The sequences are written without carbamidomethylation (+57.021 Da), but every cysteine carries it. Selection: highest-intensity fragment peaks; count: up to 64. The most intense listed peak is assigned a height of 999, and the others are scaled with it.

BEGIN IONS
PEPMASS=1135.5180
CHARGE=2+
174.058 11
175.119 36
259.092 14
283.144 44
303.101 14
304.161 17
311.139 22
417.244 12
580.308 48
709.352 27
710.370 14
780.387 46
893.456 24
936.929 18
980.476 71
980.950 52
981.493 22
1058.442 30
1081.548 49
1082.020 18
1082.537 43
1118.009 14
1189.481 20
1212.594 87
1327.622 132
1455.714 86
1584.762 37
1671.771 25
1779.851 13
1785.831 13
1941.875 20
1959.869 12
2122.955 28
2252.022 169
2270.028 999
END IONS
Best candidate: FYSSNSEKDMTSLAEYIER [99%]
Modified residues: none; Molecular formula: C98H148N24O36S; Calculated mass: 2269.0209 Da; Error: +0.3 ppm; Intensity explained: 79%; Backbone bonds with an ion: 16 of 18; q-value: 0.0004; Protein match: Histidine kinase/HSP90-like ATPase domain-containing protein (NEMVEDRAFT_v1g181671, A7RT97); Location: 528-546; Precursor neutral mass: 2269.021 Da
Peaks accounted for:
2270.028,precursor
1327.622,y11
1212.594,y10
1455.714,y12
1081.548,y9
580.308,y4
780.387,y6
283.144,a2
1584.762,y13
175.119,y1
1058.442,b9
2122.955,y18
709.352,y5
1671.771,y14
311.139,b2
1189.481,b10
1941.875,y17-H2O
936.929,y16++
304.161,y2
1785.831,y15
417.244,y3

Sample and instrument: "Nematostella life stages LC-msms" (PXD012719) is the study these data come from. The specimen is from Nematostella vectensis. Proteolysis was carried out with trypsin. The peptides were measured on Q Exactive. Multiply charged fragments may be listed at their singly charged m/z, since the data were charge-deconvoluted.